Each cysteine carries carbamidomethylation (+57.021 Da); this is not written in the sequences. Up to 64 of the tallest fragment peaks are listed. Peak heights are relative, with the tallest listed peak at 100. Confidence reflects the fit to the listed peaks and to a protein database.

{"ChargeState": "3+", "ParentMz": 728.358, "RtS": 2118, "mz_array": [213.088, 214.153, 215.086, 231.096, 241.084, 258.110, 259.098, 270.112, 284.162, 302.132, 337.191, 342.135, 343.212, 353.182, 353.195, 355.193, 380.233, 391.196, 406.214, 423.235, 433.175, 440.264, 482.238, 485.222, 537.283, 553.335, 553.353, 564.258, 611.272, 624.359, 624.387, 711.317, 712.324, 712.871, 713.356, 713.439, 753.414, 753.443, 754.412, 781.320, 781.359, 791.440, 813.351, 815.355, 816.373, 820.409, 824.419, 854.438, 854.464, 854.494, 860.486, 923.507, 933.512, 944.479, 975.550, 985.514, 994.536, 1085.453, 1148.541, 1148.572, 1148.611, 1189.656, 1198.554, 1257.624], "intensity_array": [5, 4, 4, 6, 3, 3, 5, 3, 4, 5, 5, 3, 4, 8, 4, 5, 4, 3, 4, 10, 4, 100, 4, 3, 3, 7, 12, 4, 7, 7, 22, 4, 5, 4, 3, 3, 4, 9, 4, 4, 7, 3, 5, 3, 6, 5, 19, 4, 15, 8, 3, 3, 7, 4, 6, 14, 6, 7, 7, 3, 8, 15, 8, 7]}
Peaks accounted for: {"y3 +PAR": 343.21, "y4 +P": 440.26, "y5 +L": 553.35, "y6 +A": 624.39, "y7 +E": 753.41, "y8 +T": 854.46, "y9 +M": 985.51, "b7": 816.37, "b10 +PDG": 1085.45, "b11 +I": 1198.55, "y4-NH3": 423.24, "b3-NH3": 353.18, "b5-NH3": 611.27, "b6-H2O": 711.32, "b6-NH3": 712.32, "a2": 214.15, "internal-PD": 213.09, "internal-ET": 231.10, "internal-QE": 258.11, "internal-MTEA": 433.18}
Peptide matches:
- QLQEETSPDGIMTEALPPAR (90%)
Monoisotopic mass: 2182.0576 Da; Intensity explained: 52%; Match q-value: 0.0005; Taxon: Mus musculus; Stretches of unproven order: Q1-S7, P8-G10, P18-R20

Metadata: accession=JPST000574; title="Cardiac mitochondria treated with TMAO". The biological source of the sample is Mus musculus. The sample: run type: fraction series; material: cardiac mitochondria; extract: SDS-PAGE in-gel tryptic digest. Proteolysis: trypsin. Mass spectrometer: TripleTOF 5600.